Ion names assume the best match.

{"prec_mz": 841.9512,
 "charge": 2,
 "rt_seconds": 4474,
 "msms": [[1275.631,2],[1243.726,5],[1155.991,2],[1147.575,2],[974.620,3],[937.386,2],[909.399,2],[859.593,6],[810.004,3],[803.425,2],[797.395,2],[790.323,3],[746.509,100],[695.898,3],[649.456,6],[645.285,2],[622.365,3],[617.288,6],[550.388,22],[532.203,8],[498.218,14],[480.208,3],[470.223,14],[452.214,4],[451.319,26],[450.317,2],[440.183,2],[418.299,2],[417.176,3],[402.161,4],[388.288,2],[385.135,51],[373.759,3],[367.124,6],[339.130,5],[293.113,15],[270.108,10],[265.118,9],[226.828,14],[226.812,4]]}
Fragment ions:
mz,ion
451.319,y1
550.388,y2
649.456,y3
746.509,y4
859.593,y5
974.620,y6
1243.726,y9
622.365,y9++
695.898,y10++
293.113,b2
440.183,b3
937.386,b8
265.118,a2
909.399,a8
270.108,internal PGD
385.135,internal PGDD
417.176,internal FPGD
498.218,internal PGDDI
Best hit: YEFPGDDIPVVK[+304.2071], secure
Modifications: a TMTpro tag on K12
Elemental formula: C73[13C]7H120N14[15N]2O23
Calculated mass: 1681.8888 Da
Mass error: -0.6 ppm
Intensity explained: 75%
Cleavages seen: 8 of 11
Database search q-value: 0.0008
Source protein: Elongation factor Tu (tuf, Q6MJ00)
Taxon: Bdellovibrio bacteriovorus
Observed mass: 1681.888 Da
Order not shown by the fragments: Y1-E2, P4-D6

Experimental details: Protease: trypsin. Measured on Orbitrap Fusion Lumos.